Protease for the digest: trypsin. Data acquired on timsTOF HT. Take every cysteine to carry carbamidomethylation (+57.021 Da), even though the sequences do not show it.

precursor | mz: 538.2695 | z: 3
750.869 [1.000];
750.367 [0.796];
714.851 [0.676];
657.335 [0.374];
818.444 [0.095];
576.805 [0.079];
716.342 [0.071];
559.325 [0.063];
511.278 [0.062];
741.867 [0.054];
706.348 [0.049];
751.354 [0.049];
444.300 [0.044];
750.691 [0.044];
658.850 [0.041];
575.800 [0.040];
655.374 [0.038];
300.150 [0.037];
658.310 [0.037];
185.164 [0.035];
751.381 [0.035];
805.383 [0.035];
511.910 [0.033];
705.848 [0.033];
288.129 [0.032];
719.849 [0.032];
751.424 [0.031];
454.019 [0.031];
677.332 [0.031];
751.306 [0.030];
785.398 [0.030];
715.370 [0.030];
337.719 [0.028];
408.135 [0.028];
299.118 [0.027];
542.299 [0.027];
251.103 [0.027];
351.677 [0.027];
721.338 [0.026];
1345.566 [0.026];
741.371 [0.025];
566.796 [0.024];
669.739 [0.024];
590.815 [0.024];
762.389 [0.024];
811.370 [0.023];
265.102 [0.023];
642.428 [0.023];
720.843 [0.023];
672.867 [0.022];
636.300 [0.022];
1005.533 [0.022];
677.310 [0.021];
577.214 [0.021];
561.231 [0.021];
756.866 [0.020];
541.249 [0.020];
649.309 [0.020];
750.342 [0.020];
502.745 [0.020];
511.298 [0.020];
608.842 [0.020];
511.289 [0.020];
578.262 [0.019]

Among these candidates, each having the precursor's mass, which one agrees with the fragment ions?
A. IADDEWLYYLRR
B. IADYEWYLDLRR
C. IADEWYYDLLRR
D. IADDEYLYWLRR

B = IADYEWYLDLRR. Compare the matched b and y ions: 6 for A, 9 for B, 6 for C and 6 for D.

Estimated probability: 0.99
Marked peaks: 300.150 b3, 408.135 int(DYE), 444.300 y3, 511.278 y7++, 542.299 y4-NH3, 559.325 y4, 566.796 y8-H2O++, 575.800 y8++, 655.374 y5-NH3, 657.335 y9++, 705.848 y10-H2O++, 706.348 y10-NH3++, 714.851 y10++, 719.849 b11++, 741.371 y11-H2O++, 741.867 y11-NH3++, 750.367 y11++, 750.869 y11++ iso1, 818.444 y6-NH3